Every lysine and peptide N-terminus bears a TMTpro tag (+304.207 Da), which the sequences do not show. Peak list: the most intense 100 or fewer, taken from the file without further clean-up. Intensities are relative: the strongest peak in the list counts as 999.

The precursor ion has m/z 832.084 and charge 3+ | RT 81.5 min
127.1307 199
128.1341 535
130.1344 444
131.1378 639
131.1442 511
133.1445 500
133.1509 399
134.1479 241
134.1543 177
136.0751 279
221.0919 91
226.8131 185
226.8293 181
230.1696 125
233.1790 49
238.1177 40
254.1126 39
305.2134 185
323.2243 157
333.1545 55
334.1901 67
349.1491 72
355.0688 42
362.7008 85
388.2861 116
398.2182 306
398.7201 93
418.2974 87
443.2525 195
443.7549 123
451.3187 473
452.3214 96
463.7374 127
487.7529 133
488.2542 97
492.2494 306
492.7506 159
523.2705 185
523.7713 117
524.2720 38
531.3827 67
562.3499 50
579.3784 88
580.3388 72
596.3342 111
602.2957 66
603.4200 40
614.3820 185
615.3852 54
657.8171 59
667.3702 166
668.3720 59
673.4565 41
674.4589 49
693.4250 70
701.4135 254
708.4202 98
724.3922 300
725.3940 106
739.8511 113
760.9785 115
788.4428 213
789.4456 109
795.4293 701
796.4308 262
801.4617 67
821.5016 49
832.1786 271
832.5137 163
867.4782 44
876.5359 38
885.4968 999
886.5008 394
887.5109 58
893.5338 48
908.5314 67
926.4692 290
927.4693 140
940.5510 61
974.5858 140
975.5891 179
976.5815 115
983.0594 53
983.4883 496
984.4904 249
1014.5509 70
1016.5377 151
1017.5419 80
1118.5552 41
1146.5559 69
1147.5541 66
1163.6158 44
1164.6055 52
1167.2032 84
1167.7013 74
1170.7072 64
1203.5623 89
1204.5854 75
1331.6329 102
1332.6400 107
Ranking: {"GSFAGAMGYGQFMPSSYK": 0.99}
Modified residues: only the fixed ones
Formula: C101[13C]14H170N22[15N]4O31S2
Share of listed intensity explained: 67%
Bonds covered: 14 of 17
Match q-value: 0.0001
Order not fixed by the main ion series: G1-F3, G10-Q11
Annotated peaks: 451.3187 is y1, 614.3820 is y2, 701.4135 is y3, 788.4428 is y4, 885.4968 is y5, 443.2525 is y5++, 1016.5377 is y6, 1163.6158 is y7, 596.3342 is b3, 667.3702 is b4, 724.3922 is b5, 795.4293 is b6, 926.4692 is b7, 983.4883 is b8, 1146.5559 is b9, 1331.6329 is b11, 867.4782 is y5-H2O, 1118.5552 is a9, 221.0919 is GY internal, 333.1545 is GQF internal, 349.1491 is YGQ internal, 136.0751 is Y immonium, 305.2134 is intact tag, 127.1307 is tag reporter, 128.1341 is tag reporter, 130.1344 is tag reporter, 131.1378 is tag reporter, 131.1442 is tag reporter, 133.1445 is tag reporter, 133.1509 is tag reporter, 134.1479 is tag reporter, 134.1543 is tag reporter, 443.7549 is y5++ M+1, 452.3214 is y1 M+1, 615.3852 is y2 M+1, 668.3720 is b4 M+1, 725.3940 is b5 M+1, 789.4456 is y4 M+1, 796.4308 is b6 M+1, 886.5008 is y5 M+1, 887.5109 is y5 M+2, 927.4693 is b7 M+1, 984.4904 is b8 M+1, 1017.5419 is y6 M+1, 1147.5541 is b9 M+1, 1332.6400 is b11 M+1

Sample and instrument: The proteins were cleaved with trypsin. These spectra were measured on Orbitrap Fusion Lumos.